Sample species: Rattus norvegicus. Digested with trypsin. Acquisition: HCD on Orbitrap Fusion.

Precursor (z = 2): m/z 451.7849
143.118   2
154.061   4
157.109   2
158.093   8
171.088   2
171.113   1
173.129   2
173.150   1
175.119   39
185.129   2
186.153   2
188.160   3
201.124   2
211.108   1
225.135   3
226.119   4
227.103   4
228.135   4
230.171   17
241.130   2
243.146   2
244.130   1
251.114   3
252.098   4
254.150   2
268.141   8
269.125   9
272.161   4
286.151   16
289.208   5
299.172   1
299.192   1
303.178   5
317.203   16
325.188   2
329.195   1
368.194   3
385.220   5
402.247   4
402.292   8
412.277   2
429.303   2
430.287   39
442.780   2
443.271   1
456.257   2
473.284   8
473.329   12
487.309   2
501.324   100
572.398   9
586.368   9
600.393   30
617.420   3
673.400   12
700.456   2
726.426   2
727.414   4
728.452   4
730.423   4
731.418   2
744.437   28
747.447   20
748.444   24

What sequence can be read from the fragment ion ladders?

With m/z 451.7849 and charge 2+, the precursor has a neutral mass of 901.555 Da.

We read the y series from the C-terminus, starting from water plus a proton (19.018):
y1 175.119: +156.101 = R
y ion 303.178: +128.059 = a gap, perhaps Q, or A + G
y ion 402.247: +99.069 = V
y ion 473.284: +71.037 = A
y ion 586.368: +113.084 = L/I
Last y ion to MH+: 316.19 = S with the terminal +229.16

b fragments, read from the N-terminus, starting with one proton (1.007):
b1 317.203: +316.196 = S with the terminal +229.16
b2 430.287: +113.084 = L/I
b3 501.324: +71.037 = A
b4 600.393: +99.069 = V
b ion 728.452: +128.059 = a gap, perhaps Q, or A + G
Going from the last b ion to the whole peptide (MH+ minus water): 156.10 = R

From these steps alone: [TMT6plex]-SLAV(128.059 Da)R. Read L as L or I.

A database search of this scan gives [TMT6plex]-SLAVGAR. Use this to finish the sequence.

GA weighs 128.059, for the gap of 128.059.
Peptide mass: 901.555 Da (calculated).

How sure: 0.95
Interpreted peaks:
mz,ion
143.118,internal AV-CO
157.109,y1-H2O
158.093,y1-NH3
171.113,internal AV
175.119,y1
185.129,internal LA
228.135,internal AVG
230.171,tag ion
286.151,y3-NH3
289.208,a1
299.172,internal AVGA
303.178,y3
317.203,b1
385.220,y4-NH3
402.247,y4
402.292,a2
412.277,b2-H2O
430.287,b2
442.780,parent-H2O 2+
443.271,parent-NH3 2+
456.257,y5-NH3
473.284,y5
473.329,a3
501.324,b3
572.398,a4
586.368,y6
600.393,b4
700.456,a6
728.452,b6